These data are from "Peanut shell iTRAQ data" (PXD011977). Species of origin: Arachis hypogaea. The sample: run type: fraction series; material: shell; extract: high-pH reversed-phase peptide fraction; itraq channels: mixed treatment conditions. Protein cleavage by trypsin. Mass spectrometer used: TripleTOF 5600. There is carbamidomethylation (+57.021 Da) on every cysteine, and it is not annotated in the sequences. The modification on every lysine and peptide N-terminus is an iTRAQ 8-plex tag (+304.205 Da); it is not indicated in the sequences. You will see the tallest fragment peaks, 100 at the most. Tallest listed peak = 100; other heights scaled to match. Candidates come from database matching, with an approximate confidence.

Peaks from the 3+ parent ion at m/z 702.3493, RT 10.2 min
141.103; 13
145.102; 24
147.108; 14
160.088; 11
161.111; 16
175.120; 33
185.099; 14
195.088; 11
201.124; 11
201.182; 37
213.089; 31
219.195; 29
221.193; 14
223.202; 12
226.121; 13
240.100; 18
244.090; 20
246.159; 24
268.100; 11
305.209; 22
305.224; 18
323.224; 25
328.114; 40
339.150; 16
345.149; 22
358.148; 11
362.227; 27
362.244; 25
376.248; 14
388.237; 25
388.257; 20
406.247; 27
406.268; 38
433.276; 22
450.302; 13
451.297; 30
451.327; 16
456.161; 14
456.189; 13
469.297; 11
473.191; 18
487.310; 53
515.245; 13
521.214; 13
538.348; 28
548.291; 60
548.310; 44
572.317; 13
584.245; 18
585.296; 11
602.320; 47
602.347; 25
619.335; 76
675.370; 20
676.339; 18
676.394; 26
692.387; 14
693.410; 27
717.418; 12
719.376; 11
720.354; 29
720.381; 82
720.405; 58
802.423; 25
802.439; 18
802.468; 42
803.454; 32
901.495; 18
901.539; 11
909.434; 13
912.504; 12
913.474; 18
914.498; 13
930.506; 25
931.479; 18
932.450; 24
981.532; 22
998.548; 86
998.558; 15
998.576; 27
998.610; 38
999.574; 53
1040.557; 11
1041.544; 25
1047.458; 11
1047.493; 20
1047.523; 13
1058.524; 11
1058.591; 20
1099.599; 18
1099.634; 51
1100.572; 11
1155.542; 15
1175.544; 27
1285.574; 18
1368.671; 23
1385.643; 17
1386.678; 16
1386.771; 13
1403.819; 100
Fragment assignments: {"b5": 720.381, "b4": 619.335, "b3": 548.291, "y5": 602.320, "internal-PDD": 328.114, "y1": 175.120, "b9": 1175.544, "b1": 362.227, "y8": 930.506, "y9-NH3": 1041.544, "y2": 246.159, "b7": 932.450, "b2": 433.276, "tag ion": 305.209, "b8": 1047.493, "b10-H2O": 1285.574, "y7": 802.439, "y8-NH3": 913.474, "y12": 1385.643, "a5": 692.387, "y8-H2O": 912.504, "y5-NH3": 585.296, "y9-H2O": 1040.557}
Matches:
* GADATPDDQQTVDQIAR	99%
Elemental formula: C79[13C]7H141N26[15N]O34; Monoisotopic mass: 2104.0339 Da; Mass error: -3.7 ppm; Share of listed intensity explained: 28%; Backbone bonds with an ion: 12 of 16; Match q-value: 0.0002; Protein: Plastid lipid-associated protein/fibrillin conserved domain-containing protein (Ahy_B10g101384, A0A444WZE0); Species: Arachis hypogaea; Neutral mass: 2104.026 Da